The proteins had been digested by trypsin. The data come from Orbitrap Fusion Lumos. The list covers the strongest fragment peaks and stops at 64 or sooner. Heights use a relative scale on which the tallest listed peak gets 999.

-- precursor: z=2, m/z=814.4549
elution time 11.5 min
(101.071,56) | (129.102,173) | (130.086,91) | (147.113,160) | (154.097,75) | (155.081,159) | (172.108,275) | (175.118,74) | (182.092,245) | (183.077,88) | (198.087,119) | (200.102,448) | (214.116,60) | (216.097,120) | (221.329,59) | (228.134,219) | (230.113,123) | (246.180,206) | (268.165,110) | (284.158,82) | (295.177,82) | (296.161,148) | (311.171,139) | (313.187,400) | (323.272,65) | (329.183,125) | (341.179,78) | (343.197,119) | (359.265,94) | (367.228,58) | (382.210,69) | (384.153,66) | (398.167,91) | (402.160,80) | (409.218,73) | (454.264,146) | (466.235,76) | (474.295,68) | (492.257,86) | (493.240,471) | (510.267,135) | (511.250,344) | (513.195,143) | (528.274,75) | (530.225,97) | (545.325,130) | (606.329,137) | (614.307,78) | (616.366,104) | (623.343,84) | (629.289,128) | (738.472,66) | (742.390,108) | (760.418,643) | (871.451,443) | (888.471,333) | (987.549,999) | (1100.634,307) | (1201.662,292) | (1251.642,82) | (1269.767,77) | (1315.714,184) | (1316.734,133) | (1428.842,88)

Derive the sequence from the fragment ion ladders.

The neutral mass calculated from the precursor m/z 814.4549 and charge 2+ is 1626.895 Da.

y series | from C-terminus | start H2O + H+ (19.018):
y1 147.113: +128.095 = K
y2 246.180: +99.067 = V
y3 359.265: +113.085 = L/I
y4 474.295: +115.030 = D
y5 545.325: +71.030 = A
y6 616.366: +71.041 = A
y8 760.418: +144.052 = a gap (could be G + S, in either order)
y9 888.471: +128.053 = Q
y10 987.549: +99.078 = V
y11 1100.634: +113.085 = L/I
y13 1315.714: +215.080 = a gap (could be N + T, or Q + S, in either order)
From the last y ion to the whole peptide (MH+): 312.19 = tentatively R + R

b ladder from the N-terminus, baseline proton = 1.007:
b2 200.102: +199.095 = a gap (could be A + Q, in either order)
b3 313.187: +113.085 = L/I
b5 528.274: +215.087 = a gap (could be N + T, or Q + S, in either order)

What the steps support is [199.095 Da]L[215.087 Da]LVQ[144.052 Da]AADLVK; they leave the rest open. L is written for L/I.

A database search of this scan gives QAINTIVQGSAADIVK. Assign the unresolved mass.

199.095 Da is QA, whose residues add up to 199.096.
215.087 Da is NT, whose residues add up to 215.091.
144.052 Da is GS, whose residues add up to 144.053.
The whole peptide comes to 1626.894 Da, against 1626.895 measured.

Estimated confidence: 0.99
Marked peaks: 101.071 -> a1, 129.102 -> y1-18, 130.086 -> y1-17, 147.113 -> y1, 172.108 -> a2, 182.092 -> b2-18, 183.077 -> b2-17, 198.087 -> int(NT-18), 200.102 -> b2, 216.097 -> int(NT), 228.134 -> int(IN), 230.113 -> int(SAA), 246.180 -> y2, 295.177 -> b3-18, 296.161 -> b3-17, 311.171 -> int(INT-18), 313.187 -> b3, 329.183 -> int(INT), 359.265 -> y3, 409.218 -> b4-18, 474.295 -> y4, 510.267 -> b5-18, 511.250 -> b5-17, 528.274 -> b5, 545.325 -> y5, 616.366 -> y6, 623.343 -> b6-18, 760.418 -> y8, 871.451 -> y9-17, 888.471 -> y9, 987.549 -> y10, 1100.634 -> y11, 1201.662 -> y12, 1251.642 -> b13-18, 1315.714 -> y13